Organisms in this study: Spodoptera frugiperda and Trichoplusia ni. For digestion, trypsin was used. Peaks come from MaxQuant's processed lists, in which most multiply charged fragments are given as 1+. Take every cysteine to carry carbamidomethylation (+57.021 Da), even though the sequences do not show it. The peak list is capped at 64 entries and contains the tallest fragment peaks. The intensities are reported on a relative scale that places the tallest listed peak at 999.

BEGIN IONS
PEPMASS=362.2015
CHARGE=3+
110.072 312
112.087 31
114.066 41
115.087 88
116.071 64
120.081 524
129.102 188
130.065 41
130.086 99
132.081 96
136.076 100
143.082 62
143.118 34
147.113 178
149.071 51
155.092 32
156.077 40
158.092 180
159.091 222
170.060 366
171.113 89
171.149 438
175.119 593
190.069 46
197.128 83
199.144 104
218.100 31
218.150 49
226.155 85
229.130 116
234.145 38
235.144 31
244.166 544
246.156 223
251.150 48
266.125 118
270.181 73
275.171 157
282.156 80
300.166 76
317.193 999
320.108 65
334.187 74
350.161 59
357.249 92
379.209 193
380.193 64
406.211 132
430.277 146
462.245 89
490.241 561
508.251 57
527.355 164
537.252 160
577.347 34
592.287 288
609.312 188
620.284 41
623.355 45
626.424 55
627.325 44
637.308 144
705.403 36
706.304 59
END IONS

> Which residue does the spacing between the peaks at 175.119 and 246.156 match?
Peak-to-peak difference 71.037; matches alanine (A), residue mass 71.037.

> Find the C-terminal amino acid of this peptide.
Arginine, R.

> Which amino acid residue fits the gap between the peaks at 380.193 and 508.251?
For a gap of 128.058, the match is glutamine (Q), with residue mass 128.059.

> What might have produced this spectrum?
ELHQFLAAR
Confidence: 0.99

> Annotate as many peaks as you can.
110.072 [imm. H], 112.087 [imm. R-NH3], 115.087 [int(AA-CO)], 120.081 [imm. F], 143.082 [int(AA)], 158.092 [y1-NH3], 175.119 [y1], 229.130 [y2-NH3], 246.156 [y2], 251.150 [int(LH)], 266.125 [int(HQ)], 300.166 [y3-NH3], 317.193 [y3], 379.209 [int(LHQ)], 380.193 [b3], 430.277 [y4], 490.241 [b4-H2O], 508.251 [b4], 577.347 [y5], 637.308 [b5-H2O], 705.403 [y6]

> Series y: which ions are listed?
y1, y2, y3, y4, y5 and y6.

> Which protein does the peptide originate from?
Uncharacterized protein LOC118276831 isoform X1 (LOC118276831, A0A9R0E061, Spodoptera frugiperda), residues 1091 to 1099 (other genes whose proteins hold it: 2).

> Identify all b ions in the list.
b3 and b4.